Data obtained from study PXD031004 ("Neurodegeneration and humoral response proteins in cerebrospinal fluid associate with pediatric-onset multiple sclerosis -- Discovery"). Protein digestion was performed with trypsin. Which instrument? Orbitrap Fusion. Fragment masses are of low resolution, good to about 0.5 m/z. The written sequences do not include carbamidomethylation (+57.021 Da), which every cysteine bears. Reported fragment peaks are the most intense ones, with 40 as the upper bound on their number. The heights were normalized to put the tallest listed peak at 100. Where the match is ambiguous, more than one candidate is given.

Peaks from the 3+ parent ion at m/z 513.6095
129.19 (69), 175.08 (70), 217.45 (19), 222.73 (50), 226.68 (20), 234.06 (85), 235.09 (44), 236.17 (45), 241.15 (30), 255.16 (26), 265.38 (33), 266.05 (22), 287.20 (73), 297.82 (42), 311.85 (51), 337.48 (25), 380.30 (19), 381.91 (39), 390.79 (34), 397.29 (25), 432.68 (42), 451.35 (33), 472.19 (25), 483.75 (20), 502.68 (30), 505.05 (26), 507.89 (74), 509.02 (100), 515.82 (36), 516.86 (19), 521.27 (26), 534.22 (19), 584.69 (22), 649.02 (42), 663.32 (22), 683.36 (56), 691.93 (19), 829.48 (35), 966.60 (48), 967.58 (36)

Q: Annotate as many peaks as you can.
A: 507.89: precursor-H2O+++ | 287.20: y4++ | 175.08: y1 | 683.36: b13++ | 311.85: b6++ | 222.73: y3++ | 966.60: b10 | 432.68: y12+++ | 515.82: y9++ | 967.58: b10 13C | 390.79: b8++ | 584.69: y10++ | 483.75: b10++ | 380.30: y6++

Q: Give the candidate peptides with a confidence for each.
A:
  SRGAHLASADELRR - 99%

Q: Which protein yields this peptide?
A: Sushi domain-containing protein 5 (SUSD5, O60279), residues 63 to 76.

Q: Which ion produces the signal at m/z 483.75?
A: m/z: 483.75 | Ion: b10++ | Description: the first 10 residues (SRGAHLASAD), charge 2+